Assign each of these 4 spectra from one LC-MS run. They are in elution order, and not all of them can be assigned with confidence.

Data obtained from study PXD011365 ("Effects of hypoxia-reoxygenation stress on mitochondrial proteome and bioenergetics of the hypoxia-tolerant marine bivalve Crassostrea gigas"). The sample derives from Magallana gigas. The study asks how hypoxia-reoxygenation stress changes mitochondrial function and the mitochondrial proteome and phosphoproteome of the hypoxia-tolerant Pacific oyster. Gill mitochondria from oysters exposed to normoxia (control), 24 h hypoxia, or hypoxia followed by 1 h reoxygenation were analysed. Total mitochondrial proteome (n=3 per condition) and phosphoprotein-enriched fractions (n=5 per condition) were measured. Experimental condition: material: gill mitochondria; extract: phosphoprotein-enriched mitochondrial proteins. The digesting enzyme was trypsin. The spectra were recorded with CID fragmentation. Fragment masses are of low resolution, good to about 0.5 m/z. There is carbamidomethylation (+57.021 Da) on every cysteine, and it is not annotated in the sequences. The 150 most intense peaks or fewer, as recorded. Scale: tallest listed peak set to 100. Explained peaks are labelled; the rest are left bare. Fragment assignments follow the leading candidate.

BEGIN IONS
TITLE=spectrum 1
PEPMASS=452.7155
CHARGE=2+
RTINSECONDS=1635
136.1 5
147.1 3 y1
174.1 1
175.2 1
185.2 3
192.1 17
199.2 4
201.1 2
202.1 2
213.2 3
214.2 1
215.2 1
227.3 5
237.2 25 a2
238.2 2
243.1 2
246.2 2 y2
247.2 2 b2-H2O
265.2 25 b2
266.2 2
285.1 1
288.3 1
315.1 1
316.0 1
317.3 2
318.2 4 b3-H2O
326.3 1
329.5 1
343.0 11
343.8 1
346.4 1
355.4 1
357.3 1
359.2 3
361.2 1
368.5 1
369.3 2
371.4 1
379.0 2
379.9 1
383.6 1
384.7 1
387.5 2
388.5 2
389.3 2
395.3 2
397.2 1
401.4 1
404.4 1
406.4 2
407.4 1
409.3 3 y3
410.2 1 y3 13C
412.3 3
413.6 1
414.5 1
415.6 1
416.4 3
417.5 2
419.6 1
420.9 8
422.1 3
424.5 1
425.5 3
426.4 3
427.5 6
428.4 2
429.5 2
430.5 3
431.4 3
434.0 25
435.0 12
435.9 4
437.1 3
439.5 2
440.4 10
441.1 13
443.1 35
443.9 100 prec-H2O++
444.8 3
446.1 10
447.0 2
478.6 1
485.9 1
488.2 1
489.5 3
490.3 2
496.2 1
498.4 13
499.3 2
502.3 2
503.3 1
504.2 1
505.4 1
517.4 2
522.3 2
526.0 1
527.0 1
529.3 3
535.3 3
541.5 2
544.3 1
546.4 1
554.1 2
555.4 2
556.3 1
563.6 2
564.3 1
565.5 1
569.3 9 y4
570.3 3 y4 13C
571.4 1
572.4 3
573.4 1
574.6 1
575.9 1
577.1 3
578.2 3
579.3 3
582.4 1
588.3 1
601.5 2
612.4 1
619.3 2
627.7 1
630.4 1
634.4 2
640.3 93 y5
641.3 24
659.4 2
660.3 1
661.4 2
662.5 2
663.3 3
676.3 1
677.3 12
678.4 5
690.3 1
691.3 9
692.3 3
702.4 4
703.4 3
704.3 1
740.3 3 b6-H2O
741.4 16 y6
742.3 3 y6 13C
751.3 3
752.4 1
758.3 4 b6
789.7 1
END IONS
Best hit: YTACYVK (90%)
Modifications: only the fixed ones
Molecular formula: C41H61N9O12S
Error: +0.4 ppm
Explained intensity: 40%
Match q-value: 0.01

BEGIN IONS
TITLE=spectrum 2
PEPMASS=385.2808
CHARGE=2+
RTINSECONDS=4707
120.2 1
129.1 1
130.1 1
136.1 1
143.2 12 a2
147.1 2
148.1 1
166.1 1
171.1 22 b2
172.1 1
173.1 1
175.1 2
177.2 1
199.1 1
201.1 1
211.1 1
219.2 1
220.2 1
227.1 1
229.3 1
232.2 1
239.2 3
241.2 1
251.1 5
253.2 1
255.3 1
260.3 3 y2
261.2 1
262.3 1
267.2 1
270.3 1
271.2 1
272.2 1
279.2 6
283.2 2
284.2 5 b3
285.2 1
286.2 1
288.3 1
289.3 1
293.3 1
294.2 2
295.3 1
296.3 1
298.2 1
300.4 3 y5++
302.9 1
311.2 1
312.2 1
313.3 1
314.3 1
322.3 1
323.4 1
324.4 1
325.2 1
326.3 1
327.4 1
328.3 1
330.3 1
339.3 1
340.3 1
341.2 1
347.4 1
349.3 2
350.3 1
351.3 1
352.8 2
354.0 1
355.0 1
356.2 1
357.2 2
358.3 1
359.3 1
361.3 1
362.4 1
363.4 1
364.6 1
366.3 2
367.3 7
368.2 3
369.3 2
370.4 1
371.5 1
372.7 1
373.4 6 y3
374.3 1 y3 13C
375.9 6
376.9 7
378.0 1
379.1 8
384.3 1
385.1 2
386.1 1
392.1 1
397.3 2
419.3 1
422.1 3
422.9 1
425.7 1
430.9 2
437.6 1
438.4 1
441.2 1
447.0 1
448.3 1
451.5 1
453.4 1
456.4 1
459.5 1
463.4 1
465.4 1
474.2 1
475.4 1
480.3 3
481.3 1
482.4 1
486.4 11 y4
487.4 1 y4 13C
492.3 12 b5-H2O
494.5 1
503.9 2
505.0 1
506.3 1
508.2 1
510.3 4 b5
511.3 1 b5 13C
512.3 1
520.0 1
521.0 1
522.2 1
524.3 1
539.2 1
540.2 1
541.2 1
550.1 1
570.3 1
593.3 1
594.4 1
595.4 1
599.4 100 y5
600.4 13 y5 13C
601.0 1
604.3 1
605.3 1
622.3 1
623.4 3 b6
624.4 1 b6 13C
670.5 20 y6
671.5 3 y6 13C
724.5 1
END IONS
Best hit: VALILIK (90%)
Modifications: none
Molecular formula: C38H72N8O8
Error: -0.3 ppm
Explained intensity: 60%
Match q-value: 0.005

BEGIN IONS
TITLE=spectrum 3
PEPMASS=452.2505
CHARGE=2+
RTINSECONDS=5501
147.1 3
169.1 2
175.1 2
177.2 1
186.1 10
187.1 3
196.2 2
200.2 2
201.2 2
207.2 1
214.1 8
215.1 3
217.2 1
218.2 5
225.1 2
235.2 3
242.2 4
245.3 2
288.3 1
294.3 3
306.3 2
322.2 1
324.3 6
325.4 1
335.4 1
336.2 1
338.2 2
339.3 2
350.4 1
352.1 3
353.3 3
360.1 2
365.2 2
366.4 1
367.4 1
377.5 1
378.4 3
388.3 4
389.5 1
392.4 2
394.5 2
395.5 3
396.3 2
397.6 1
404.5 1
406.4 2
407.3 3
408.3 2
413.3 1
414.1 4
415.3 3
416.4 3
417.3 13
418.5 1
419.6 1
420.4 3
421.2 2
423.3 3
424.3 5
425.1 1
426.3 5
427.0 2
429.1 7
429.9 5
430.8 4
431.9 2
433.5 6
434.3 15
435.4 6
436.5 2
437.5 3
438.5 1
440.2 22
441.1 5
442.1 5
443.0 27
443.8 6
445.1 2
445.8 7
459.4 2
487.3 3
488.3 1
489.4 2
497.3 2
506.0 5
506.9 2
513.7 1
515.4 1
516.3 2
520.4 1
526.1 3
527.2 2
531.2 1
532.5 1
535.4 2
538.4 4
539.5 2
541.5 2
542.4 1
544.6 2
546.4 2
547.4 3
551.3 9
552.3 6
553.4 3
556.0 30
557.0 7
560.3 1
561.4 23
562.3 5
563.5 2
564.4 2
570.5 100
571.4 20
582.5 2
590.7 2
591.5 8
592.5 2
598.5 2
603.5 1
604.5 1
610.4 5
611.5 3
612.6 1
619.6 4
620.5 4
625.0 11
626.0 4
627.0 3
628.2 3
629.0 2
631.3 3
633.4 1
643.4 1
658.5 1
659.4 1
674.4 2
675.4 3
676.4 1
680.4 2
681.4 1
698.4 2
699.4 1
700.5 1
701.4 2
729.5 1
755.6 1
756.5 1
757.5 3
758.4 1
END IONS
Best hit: no reliable match

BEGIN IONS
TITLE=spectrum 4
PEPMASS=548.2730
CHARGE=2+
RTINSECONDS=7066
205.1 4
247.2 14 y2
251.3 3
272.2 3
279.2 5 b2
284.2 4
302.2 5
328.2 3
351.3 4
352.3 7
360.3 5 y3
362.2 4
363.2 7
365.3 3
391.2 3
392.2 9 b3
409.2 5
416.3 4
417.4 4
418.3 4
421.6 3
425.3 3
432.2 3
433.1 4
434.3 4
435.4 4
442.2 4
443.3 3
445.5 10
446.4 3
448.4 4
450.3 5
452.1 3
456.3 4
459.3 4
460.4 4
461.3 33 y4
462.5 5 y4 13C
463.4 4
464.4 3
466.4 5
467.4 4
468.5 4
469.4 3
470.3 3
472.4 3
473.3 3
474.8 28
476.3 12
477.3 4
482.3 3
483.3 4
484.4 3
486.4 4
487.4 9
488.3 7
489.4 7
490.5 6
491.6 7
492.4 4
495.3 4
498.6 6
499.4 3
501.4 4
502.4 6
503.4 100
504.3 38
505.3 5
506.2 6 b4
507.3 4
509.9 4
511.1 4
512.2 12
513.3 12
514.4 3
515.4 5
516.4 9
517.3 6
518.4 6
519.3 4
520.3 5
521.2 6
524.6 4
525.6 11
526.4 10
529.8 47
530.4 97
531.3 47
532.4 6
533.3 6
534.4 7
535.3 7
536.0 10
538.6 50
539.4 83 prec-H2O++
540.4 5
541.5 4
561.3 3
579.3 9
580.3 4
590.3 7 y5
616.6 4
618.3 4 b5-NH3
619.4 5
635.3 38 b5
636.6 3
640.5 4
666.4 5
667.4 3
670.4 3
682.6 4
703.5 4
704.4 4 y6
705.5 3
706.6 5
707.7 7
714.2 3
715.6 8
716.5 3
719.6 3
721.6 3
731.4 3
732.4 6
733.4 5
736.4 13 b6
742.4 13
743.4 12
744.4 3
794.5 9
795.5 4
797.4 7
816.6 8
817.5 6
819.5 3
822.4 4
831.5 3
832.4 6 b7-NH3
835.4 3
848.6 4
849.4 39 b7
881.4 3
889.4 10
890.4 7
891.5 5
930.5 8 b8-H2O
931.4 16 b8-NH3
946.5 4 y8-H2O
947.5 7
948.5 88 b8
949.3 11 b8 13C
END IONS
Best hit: MFLNETLVE (95%)
Modifications: none
Molecular formula: C49H78N10O16S
Error: -0.3 ppm
Explained intensity: 28%
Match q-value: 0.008